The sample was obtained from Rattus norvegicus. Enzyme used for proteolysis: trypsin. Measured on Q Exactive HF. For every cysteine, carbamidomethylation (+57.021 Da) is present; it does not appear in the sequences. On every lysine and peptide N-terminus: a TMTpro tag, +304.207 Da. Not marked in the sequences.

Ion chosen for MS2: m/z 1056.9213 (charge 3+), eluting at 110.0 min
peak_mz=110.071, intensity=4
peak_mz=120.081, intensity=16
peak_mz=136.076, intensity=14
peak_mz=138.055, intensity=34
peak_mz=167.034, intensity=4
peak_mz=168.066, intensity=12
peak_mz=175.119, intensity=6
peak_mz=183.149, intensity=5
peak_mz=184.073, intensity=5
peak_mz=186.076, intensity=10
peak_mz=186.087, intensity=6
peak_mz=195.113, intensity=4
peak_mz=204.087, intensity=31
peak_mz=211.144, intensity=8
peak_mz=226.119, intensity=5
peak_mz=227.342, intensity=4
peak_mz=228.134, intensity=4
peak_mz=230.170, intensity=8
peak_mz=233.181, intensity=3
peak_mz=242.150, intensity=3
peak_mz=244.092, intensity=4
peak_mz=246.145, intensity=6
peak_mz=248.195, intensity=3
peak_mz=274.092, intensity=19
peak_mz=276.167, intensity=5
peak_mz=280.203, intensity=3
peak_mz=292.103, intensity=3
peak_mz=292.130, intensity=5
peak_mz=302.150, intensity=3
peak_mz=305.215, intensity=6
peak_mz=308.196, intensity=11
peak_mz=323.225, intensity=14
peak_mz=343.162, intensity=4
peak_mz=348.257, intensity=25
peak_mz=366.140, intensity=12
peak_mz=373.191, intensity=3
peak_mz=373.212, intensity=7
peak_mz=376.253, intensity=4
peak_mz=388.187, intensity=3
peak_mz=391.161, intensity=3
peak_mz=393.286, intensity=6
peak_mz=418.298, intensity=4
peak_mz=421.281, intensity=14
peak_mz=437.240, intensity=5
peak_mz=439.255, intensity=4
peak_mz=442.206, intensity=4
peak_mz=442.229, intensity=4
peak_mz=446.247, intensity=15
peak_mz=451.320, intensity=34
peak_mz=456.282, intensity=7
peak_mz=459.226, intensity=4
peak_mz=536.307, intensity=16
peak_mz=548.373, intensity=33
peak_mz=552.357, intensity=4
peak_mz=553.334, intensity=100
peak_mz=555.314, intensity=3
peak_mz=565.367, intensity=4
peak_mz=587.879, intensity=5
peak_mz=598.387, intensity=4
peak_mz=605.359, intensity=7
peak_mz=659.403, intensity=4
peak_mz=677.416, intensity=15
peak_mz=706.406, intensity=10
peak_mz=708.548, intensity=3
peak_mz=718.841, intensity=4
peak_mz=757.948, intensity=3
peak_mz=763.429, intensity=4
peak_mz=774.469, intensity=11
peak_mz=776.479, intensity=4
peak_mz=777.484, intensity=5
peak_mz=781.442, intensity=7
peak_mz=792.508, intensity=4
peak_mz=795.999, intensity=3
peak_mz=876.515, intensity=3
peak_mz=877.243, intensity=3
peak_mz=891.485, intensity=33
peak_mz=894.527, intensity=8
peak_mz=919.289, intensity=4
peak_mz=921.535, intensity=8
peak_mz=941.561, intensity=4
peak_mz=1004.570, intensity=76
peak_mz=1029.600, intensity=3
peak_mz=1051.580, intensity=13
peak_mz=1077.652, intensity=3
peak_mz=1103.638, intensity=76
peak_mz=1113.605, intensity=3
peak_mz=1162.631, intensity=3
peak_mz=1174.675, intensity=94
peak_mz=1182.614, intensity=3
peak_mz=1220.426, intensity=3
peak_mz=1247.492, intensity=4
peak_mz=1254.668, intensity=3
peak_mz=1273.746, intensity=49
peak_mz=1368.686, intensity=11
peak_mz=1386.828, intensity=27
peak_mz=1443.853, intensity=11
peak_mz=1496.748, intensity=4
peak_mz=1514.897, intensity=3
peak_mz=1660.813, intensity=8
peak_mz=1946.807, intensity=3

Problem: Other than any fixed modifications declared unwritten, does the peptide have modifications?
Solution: Negative.

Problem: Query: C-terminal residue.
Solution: It is asparagine (N).

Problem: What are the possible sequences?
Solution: AGTATGQIVAVIGAVVDVQFDEGLPPILN (0.99)

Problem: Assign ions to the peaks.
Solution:
553.334  y5
1174.675  b10
1103.638  b9
1004.570  b8
1273.746  b11
891.485  b7
1386.828  b12
348.257  a1
536.307  y5-NH3
120.081  F immonium
421.281  internal-LPPI
308.196  internal-LPP
1443.853  b13
706.406  b5
211.144  internal-LP
605.359  b4
456.282  y4
246.145  y2
305.215  intact tag
186.087  internal-GQ
183.149  internal-LP-CO
376.253  b1
439.255  y4-NH3
763.429  b6
442.229  internal-VDVQ
228.134  y2-H2O
195.113  internal-PP
343.162  internal-DVQ
1514.897  b14
391.161  internal-QFD
242.150  internal-QI

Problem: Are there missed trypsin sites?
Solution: None were missed.

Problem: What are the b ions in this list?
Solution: b1, b4, b5, b6, b7, b8, b9, b10, b11, b12, b13 and b14.

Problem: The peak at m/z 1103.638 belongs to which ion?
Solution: m/z 1103.638 is due to b9, that is, the first 9 residues (AGTATGQIV), charge 1+.

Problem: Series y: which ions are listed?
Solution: y2, y4 and y5.